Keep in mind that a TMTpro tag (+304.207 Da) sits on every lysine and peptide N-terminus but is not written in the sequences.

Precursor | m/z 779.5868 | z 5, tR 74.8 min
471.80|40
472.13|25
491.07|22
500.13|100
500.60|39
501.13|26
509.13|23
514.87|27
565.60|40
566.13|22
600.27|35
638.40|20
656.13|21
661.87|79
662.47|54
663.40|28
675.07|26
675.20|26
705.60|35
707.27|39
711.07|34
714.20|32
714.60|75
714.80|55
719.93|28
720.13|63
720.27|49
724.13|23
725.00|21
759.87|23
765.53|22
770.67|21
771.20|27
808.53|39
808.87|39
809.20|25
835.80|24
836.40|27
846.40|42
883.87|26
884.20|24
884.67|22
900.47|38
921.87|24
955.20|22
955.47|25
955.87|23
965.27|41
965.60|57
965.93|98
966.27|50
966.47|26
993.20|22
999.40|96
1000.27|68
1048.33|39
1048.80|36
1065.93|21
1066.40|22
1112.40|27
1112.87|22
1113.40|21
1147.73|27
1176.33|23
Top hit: ADNN[+0.9840]FNKEQQNAFYEILNMPNLNEEQR isolated at M+1 (toss-up) / ADNN[+0.9840]FNKEQ[+0.9840]QNAFYEILNMPNLNEEQR (long shot)
A deamidated peptide is hard to tell from a heavier isotope of the unmodified one.
Neutral mass: 3892.898 Da (M+1 peak)
Annotation for the first candidate:
999.40,y8
1000.27,y8 isotope
720.13,b4
1048.33,y17²⁺
707.27,b7²⁺
1147.73,b14²⁺
1112.40,y9-H2O or y18²⁺
675.07,y5
955.47,y15²⁺
835.80,b9²⁺
1176.33,y19²⁺
491.07,b2
1066.40,b13²⁺

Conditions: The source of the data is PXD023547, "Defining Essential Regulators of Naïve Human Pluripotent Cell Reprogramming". Sample species: Homo sapiens. Sample conditions: material: pluripotent stem cell chromatin; extract: anti-PCGF3+5 chromatin immunoprecipitation (RIME). Cleaved with trypsin. Instrument: Orbitrap Fusion Lumos (fragmentation by CID). The fragment scans are low resolution (about ±0.5 m/z).